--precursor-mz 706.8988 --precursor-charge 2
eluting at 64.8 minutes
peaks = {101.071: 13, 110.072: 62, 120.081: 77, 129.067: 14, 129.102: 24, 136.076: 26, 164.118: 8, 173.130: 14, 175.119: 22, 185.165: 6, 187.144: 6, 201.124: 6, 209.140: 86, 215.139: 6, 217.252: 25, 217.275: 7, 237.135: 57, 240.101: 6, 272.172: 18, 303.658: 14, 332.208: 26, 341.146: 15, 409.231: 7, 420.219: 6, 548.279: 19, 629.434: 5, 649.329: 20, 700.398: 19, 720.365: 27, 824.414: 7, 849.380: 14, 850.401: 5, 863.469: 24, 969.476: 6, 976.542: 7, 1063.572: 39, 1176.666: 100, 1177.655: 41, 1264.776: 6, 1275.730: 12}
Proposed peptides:
1. HVLSIYPEVSIR	secure
Calculated mass: 1411.7823 Da
Intensity explained: 55%
Bonds covered: 7 of 11
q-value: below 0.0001
From protein: Probable tRNA sulfurtransferase (thiI, Q8DUR1)
Residues: 33-44
Taxon: Streptococcus mutans
Order taken from the database: P7-I11
Annotated peaks: y10 at 1176.67, a2 at 209.14, imm. H at 110.07, b2 at 237.14, y9 at 1063.57, b3-H2O at 332.21, imm. Y at 136.08, y7 at 863.47, y1 at 175.12, y6 at 700.40, internal LS-CO at 173.13, y11 at 1275.73, y8 at 976.54, internal LS at 201.12

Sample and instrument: The analysed material came from Streptococcus mutans serotype C. The digest was prepared with trypsin. Instrument: Q Exactive HF.